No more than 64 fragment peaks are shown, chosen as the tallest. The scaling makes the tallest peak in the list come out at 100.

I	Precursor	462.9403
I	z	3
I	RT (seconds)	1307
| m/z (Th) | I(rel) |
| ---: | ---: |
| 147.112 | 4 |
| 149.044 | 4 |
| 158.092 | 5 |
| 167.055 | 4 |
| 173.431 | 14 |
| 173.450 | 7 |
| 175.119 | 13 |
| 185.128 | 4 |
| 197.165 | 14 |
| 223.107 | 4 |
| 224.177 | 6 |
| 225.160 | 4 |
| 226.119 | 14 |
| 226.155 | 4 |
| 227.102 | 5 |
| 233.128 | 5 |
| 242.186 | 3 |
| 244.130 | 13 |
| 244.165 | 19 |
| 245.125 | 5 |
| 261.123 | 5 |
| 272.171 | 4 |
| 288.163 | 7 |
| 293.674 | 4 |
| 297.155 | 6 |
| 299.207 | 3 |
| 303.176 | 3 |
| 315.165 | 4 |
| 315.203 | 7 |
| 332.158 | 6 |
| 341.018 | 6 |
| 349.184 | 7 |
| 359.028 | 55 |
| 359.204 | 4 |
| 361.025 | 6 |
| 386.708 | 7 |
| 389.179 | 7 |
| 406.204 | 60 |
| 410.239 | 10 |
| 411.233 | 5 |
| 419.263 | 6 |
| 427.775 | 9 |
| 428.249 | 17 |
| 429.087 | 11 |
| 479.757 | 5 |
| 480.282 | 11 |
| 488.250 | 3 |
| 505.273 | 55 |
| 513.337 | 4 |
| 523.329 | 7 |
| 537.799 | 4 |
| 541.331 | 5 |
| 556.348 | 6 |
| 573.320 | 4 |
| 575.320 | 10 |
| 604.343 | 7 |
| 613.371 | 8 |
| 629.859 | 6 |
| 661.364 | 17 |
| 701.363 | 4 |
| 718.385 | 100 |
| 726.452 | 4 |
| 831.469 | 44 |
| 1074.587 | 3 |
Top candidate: KLADKLGGVVGSSR (prob. 99%)
Monoisotopic mass: 1385.7991 Da
Precursor mass error: +0.0 ppm
Source protein: Alpha-subunit of electron transfer flavoprotein (etfA1, Q188I8)
Location: 239-252
Species: Clostridioides difficile
What each peak is:
m/z 158.092: y1-NH3
m/z 175.119: y1
m/z 185.128: internal-LA
m/z 224.177: b2-H2O
m/z 225.160: b2-NH3
m/z 242.186: b2
m/z 244.130: internal-DK
m/z 245.125: y2-NH3
m/z 299.207: internal-KLG
m/z 315.165: internal-ADK
m/z 332.158: y3-NH3
m/z 349.184: y3
m/z 389.179: y4-NH3
m/z 406.204: y4
m/z 410.239: b4-H2O
m/z 428.249: b4
m/z 480.282: y10 2+
m/z 488.250: y5-NH3
m/z 505.273: y5
m/z 537.799: y11 2+
m/z 556.348: b5
m/z 573.320: y12 2+
m/z 604.343: y6
m/z 629.859: y13 2+
m/z 661.364: y7
m/z 701.363: y8-NH3
m/z 718.385: y8
m/z 726.452: b7
m/z 831.469: y9
m/z 1074.587: y11

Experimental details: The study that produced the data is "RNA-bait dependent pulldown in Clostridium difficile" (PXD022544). Sample: Clostridioides difficile 630. Experimental condition: strain: 630; material: cell lysate; extract: RNA-bait pull-down eluate (streptavidin beads). Cleavage enzyme: trypsin. Instrument: Orbitrap Fusion; fragmentation: HCD.